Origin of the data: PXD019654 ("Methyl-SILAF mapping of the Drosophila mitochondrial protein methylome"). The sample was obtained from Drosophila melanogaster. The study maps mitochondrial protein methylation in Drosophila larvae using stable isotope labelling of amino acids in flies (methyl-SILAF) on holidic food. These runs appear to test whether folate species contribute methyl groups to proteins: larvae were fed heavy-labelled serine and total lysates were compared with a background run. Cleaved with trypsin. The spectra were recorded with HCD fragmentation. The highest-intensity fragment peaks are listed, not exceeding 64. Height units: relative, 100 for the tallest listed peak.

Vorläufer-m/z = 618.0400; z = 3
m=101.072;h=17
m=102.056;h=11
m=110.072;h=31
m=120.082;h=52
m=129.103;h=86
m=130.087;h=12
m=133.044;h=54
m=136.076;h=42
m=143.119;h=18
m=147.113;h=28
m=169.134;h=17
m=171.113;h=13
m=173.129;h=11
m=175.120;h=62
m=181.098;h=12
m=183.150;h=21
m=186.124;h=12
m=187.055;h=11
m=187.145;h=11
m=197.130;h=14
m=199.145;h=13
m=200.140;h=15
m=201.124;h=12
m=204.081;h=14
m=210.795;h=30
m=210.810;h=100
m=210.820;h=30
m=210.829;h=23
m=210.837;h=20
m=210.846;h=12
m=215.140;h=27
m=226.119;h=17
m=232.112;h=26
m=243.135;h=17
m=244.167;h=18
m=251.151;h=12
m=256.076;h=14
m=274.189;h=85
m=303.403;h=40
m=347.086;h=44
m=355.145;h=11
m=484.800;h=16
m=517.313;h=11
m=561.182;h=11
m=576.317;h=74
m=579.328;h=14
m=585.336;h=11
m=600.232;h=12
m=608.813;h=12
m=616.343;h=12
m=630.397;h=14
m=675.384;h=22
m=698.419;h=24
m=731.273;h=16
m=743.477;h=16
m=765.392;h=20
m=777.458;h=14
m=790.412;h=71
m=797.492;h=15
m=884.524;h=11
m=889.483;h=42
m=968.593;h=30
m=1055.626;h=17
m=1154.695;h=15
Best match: KAVTGGAIVSPQLIKDVR (confident, 99%)
Modified residues: none | Molecular formula: C82H146N24O24 | Theoretical neutral mass: 1851.0942 Da | Matched intensity: 23% | From protein: Medium-chain acyl-CoA ligase ACSF2, mitochondrial (Acsf2, Q9VMR6) | Location: 349-366
Fragment assignments:
imm. Q	101.07
y1	175.12
b2	200.14
y2	274.19
y8^2	484.80
y4	517.31
b7	585.34
y5	630.40
b8	698.42
y6	743.48
y15^2	777.46
b9	797.49
b10	884.52
y8	968.59
y9	1055.63
y10	1154.70